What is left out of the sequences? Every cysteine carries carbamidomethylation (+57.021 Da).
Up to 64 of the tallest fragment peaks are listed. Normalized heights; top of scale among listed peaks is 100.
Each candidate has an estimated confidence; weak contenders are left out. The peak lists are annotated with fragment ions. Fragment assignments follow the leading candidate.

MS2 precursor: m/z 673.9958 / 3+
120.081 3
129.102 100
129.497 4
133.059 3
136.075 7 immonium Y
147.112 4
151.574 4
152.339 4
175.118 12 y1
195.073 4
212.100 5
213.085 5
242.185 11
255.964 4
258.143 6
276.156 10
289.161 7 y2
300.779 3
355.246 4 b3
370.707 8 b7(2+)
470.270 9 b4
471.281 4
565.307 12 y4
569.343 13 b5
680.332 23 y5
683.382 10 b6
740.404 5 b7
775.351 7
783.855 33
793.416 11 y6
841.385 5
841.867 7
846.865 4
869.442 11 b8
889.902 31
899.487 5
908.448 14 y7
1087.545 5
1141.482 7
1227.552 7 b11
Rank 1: RVVDVNGEDQDIDYLNR (firm, 99%)
Mods: none; Elemental formula: C84H134N26O32; Intensity explained: 35%; Bond coverage: 12 of 16; Protein's organism: Caenorhabditis elegans; Residues whose order the peaks leave open: R1-V3, D9-Q10, Y14-L15

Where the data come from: This sample is of Caenorhabditis elegans origin. The sample: material: embryos; treatment: heat stress (26 °C); extract: GFP-Trap immunoprecipitation. Protein cleavage by trypsin. MS instrument: Orbitrap Exploris 480 | fragmentation: HCD.